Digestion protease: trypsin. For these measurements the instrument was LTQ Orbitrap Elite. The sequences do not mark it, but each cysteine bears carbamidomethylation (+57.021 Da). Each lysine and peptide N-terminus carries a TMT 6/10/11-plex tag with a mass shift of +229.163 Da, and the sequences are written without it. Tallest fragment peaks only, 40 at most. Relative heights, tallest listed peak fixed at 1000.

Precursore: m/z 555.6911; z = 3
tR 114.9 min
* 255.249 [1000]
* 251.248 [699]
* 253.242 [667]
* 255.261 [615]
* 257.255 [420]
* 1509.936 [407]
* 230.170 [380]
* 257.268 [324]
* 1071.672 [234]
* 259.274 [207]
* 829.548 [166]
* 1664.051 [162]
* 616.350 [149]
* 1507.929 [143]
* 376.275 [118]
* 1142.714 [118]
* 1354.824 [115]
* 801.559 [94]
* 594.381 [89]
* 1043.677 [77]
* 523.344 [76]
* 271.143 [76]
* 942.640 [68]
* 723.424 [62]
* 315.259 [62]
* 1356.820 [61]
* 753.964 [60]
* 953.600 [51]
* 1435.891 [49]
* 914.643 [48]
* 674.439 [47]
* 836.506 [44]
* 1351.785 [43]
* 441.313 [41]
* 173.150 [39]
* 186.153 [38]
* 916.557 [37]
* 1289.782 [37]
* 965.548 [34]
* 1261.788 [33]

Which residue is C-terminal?
The residue is lysine (K).

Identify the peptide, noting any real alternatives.
LKELEAFK (confidence 0.99)

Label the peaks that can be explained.
  376.275 y1
  523.344 y2
  594.381 y3
  723.424 y4
  836.506 y5
  965.548 y6
  829.548 b3
  942.640 b4
  1071.672 b5
  1142.714 b6
  1289.782 b7
  315.259 a1
  801.559 a3
  914.643 a4
  1043.677 a5
  1261.788 a7
  230.170 cleaved tag